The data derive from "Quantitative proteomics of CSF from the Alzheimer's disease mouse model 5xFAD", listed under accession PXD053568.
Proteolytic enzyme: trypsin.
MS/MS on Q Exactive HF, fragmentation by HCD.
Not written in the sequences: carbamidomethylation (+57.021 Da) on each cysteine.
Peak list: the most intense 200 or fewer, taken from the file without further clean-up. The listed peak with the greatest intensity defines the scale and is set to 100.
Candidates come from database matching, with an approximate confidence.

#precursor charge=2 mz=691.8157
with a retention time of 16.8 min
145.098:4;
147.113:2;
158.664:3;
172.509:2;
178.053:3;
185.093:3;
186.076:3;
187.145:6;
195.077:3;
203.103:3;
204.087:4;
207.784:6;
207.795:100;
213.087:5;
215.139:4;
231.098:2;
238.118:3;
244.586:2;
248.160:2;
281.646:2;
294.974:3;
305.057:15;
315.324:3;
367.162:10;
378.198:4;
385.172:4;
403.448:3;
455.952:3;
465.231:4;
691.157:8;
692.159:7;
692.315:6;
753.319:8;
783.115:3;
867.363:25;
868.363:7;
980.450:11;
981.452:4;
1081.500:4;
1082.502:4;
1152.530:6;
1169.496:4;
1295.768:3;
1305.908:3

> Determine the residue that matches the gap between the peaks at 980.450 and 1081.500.
The gap comes to 101.050. The residue that fits is threonine (T), residue mass 101.048.

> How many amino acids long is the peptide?
A total of 13 residues.

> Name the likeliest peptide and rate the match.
{"ETATLNCQSSGSK": "99%"}

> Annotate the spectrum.
- 147.113: y1+
- 203.103: a2+
- 213.087: b2-H2O+
- 231.098: b2+
- 378.198: y4+
- 385.172: b4-H2O+
- 465.231: y5+
- 753.319: y7+
- 867.363: y8+
- 868.363: y8+ isotope
- 980.450: y9+
- 981.452: y9+ isotope
- 1081.500: y10+
- 1082.502: y10+ isotope
- 1152.530: y11+

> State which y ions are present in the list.
y1, y4, y5, y7, y8, y9, y10 and y11.